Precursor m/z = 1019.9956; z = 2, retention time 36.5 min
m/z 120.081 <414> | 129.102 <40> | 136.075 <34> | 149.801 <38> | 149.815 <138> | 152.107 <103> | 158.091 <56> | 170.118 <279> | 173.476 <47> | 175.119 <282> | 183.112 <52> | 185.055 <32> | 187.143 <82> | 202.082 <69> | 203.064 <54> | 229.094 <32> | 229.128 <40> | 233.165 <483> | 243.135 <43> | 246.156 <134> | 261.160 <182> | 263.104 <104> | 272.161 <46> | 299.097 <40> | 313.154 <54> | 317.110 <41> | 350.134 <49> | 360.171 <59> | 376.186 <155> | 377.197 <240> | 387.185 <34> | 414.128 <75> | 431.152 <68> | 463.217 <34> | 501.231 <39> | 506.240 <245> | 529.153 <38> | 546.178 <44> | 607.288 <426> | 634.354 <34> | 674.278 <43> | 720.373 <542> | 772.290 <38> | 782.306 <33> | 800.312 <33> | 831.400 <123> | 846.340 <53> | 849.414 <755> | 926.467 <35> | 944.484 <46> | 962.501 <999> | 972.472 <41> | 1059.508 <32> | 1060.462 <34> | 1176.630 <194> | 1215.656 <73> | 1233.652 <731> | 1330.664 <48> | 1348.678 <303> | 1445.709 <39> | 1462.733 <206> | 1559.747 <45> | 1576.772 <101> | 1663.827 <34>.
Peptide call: LFDSNNDGK[hydroxyisobutyryl]LELTEMAR (90%)
Calculated mass: 2037.9677 Da | Precursor mass error: +4.4 ppm | Share of listed intensity explained: 84% | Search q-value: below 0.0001 | Protein match: Calbindin (Calb1, P12658) | Location: 153-169 | Protein's organism: Mus musculus | Residues whose order the peaks leave open: L1-F2
Fragment annotation:
175.119 → y1
246.156 → y2
377.197 → y3
506.240 → y4
607.288 → y5
720.373 → y6
849.414 → y7
962.501 → y8
1176.630 → y9
1233.652 → y10
1348.678 → y11
1462.733 → y12
1576.772 → y13
261.160 → b2
376.186 → b3
463.217 → b4
158.091 → y1-17
229.128 → y2-17
360.171 → y3-17
831.400 → y7-18
944.484 → y8-18
1330.664 → y11-18
1445.709 → y12-17
1559.747 → y13-17
674.278 → b6-17
1060.462 → b9-17
233.165 → a2
185.055 → int. DS-18
202.082 → int. SN
203.064 → int. DS
229.094 → int. NN
243.135 → int. LE
263.104 → int. FD
272.161 → int. GK[hydroxyisobutyryl]
299.097 → int. DSN-18
317.110 → int. DSN
350.134 → int. FDS
387.185 → int. DGK[hydroxyisobutyryl]
431.152 → int. DSNN
501.231 → int. NDGK[hydroxyisobutyryl]
120.081 → Imm-F

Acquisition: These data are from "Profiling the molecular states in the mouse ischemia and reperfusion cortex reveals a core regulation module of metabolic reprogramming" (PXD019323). In terms of species, the sample is from Mus musculus. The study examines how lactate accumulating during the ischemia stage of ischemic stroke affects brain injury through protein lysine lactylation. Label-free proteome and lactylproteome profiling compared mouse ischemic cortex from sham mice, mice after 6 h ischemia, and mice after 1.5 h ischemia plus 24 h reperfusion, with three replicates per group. Brain tissue lysed in 8 M urea, reduced, alkylated, trypsin digested; lactylpeptides enriched with pan anti-lactyllysine antibody beads; nanoLC (EASY-nLC 1000, 15 cm C18) on Q Exactive Plus, DDA top 12. Proteins were digested with trypsin. Instrument: Q Exactive Plus; fragmentation: HCD.